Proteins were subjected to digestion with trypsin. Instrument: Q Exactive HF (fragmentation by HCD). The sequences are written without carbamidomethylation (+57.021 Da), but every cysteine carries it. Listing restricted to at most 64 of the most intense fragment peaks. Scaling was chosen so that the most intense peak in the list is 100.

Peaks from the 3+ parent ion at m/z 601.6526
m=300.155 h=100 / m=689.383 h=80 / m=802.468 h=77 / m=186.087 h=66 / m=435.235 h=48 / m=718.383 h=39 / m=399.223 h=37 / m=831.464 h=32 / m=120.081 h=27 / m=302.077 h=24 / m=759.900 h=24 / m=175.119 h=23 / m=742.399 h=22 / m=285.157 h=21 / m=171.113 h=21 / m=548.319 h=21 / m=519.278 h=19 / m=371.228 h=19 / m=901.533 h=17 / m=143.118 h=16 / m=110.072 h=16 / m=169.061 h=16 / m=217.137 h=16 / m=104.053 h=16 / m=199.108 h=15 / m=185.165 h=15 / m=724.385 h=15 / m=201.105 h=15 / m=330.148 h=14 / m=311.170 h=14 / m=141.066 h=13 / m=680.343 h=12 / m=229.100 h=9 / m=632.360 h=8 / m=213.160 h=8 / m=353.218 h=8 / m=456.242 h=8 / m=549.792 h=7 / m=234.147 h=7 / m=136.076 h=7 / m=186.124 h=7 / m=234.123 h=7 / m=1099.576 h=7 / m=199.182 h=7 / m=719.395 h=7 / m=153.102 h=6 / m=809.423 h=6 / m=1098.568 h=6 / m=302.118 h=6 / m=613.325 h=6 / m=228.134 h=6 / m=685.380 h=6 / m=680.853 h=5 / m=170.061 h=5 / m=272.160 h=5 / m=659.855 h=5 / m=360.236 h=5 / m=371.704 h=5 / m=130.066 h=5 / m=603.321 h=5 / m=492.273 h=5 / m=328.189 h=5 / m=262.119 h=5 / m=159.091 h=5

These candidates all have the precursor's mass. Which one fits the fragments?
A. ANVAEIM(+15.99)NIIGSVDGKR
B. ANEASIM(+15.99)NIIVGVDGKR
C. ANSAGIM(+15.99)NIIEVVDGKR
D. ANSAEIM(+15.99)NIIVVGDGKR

It's A: ANVAEIM(+15.99)NIIGSVDGKR.

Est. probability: 0.99
Annotation:
175.119 → y_1 +R
360.236 → y_3 +GK
718.383 → y_7
831.464 → y_8 +I
603.321 → y_11(2+) +M(+15.99)NI
659.855 → y_12(2+) +I
724.385 → y_13(2+) +E
759.900 → y_14(2+) +A
809.423 → y_15(2+) +V
186.087 → b_2 +AN
285.157 → b_3 +V
169.061 → b_2-NH3
371.228 → int IIGS
104.053 → immonium M
Probable co-eluting peptide: ADLVIGIGDLSK (2+, m/z 600.84): y_2 234.147, b_3 300.155, b_4 399.223, y_5 519.278, y_6 632.360, y_7 689.383, y_8 802.468, y_9 901.533